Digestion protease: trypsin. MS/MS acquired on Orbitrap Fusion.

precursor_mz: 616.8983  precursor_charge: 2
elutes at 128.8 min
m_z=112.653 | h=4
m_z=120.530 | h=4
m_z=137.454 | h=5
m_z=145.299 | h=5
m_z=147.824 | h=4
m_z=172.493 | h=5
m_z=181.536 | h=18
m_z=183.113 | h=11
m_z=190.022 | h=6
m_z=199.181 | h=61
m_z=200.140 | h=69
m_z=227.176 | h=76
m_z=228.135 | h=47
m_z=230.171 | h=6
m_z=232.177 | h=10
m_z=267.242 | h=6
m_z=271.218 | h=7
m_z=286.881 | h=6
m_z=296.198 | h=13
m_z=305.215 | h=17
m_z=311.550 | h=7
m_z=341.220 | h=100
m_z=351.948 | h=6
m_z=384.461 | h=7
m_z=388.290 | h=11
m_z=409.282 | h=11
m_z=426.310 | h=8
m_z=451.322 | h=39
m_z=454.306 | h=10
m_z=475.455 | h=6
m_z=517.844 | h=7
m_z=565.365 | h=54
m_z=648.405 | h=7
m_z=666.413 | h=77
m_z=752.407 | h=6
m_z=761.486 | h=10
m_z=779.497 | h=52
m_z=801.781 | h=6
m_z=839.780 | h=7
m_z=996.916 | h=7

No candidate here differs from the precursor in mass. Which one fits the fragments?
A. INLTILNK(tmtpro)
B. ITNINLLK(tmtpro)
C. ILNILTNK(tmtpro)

Best fit: C
Series b and y, matched ions: 4 for A, 1 for B and 7 for C.

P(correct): 0.99
Interpreted peaks: b3 (341.22), y3 (666.41), b2 (227.18), int. LN-CO (200.14), a2 (199.18), y2 (565.37), y4 (779.50), int. LN (228.14), y1 (451.32), cleaved tag (305.22), y4-H2O (761.49), b4 (454.31), a4 (426.31), y3-H2O (648.41)